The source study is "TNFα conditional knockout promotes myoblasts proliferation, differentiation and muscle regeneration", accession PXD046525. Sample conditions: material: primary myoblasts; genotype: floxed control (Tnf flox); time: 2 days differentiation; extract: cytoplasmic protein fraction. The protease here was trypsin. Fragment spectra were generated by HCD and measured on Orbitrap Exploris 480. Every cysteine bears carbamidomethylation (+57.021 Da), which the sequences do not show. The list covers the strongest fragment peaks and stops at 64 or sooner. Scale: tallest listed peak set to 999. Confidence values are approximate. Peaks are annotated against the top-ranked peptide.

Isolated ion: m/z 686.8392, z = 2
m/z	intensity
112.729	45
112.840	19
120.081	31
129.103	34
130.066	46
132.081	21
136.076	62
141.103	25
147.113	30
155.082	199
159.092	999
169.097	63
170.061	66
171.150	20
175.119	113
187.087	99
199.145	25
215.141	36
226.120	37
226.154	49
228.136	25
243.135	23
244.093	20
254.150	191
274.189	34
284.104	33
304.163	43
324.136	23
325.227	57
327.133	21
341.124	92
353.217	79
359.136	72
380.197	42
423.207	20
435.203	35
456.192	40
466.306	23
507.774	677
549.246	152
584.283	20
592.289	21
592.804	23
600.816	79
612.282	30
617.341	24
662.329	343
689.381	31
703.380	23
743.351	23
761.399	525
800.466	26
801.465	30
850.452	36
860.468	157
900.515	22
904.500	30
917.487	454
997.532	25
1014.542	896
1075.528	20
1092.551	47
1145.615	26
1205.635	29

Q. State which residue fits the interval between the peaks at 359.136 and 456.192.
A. A gap of 97.056 fits proline (P), residue mass 97.053.

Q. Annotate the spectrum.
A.
175.119,y1
304.163,y2
435.203,y3
549.246,y4
662.329,y5
761.399,y6
860.468,y7
917.487,y8
1014.542,y9
507.774,y9++
600.816,y10++
359.136,b3
456.192,b4
612.282,b6
341.124,b3-H2O
584.283,a6
155.082,int(PG)
171.150,int(VV-CO)
199.145,int(VV)
228.136,int(LN)
254.150,int(PGV)
353.217,int(PGVV)
466.306,int(PGVVL)
159.092,immonium W

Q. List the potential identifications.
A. GDWPGVVLNMER
Match confidence: 99%
Other possibilities: none close

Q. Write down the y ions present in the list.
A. y1, y2, y3, y4, y5, y6, y7, y8, y9 and y10.

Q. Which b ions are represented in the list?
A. b3, b4 and b6.

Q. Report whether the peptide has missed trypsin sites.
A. Missed sites: 0.

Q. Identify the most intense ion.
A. For m/z 159.092, the assignment is immonium W: the immonium ion of tryptophan.